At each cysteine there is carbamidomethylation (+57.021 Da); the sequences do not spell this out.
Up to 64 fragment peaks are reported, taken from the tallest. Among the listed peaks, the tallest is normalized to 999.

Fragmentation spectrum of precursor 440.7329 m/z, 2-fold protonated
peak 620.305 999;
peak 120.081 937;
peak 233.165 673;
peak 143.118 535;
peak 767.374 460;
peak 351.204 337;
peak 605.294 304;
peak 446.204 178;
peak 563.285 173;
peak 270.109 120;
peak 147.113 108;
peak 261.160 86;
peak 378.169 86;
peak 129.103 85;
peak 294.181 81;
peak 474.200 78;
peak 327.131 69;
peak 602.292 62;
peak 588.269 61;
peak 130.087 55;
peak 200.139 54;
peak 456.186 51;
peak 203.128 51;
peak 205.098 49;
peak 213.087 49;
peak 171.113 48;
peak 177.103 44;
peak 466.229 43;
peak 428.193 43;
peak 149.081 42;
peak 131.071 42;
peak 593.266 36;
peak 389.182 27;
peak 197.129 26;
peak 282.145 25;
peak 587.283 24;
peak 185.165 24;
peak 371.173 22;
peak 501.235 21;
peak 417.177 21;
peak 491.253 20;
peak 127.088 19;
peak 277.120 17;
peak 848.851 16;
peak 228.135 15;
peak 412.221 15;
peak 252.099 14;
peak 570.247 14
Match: LFGPDGFK
Est. probability: 0.99
Error: +2.5 ppm; Backbone bonds with an ion: 7 of 7; Protein match: Phosphoglucosamine mutase (glmM, Q57BJ0); Position in protein: 113-120; Precursor neutral mass: 879.451 Da
Assignments: y6 at 620.305; imm(F) at 120.081; a2 at 233.165; y7 at 767.374; y3 at 351.204; y5 at 563.285; int(GPD) at 270.109; y1 at 147.113; b2 at 261.160; y1-H2O at 129.103; y2 at 294.181; int(GPDG) at 327.131; y6-H2O at 602.292; y1-NH3 at 130.087; int(FG) at 205.098; int(PD) at 213.087; int(FG-CO) at 177.103; y4 at 466.229; y5 2+ at 282.145; b6 at 587.283; int(FGPD) at 417.177

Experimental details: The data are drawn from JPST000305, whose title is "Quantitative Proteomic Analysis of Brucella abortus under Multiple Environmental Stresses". The material is from Brucella abortus. Recorded for this sample: strain: 104-M; material: cells. Proteins were subjected to digestion with trypsin. MS used: Q Exactive.